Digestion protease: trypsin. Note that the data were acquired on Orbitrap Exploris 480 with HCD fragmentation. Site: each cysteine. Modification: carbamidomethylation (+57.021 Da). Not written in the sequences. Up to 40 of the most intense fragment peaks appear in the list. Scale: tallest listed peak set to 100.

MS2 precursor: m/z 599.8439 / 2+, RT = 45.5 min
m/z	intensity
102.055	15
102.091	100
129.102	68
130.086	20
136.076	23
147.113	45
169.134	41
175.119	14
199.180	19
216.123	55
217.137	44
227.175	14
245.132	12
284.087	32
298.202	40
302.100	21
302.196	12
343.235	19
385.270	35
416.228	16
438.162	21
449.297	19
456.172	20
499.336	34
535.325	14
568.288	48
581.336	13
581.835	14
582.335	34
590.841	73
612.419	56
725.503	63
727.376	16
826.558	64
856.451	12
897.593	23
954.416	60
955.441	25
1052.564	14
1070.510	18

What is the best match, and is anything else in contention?
EGDATLIRPVK (0.99)

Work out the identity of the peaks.
102.06 → a_1
129.10 → y_1-18
130.09 → y_1-17
147.11 → y_1
199.18 → internal-LI-28
227.18 → internal-LI
284.09 → b_3-18
298.20 → y_5-17^2
302.10 → b_3
343.24 → y_3
449.30 → y_8^2
456.17 → b_5-18
499.34 → y_4
535.33 → y_10^2
590.84 → p-18^2
612.42 → y_5
725.50 → y_6
826.56 → y_7
856.45 → b_8
897.59 → y_8
1052.56 → b_10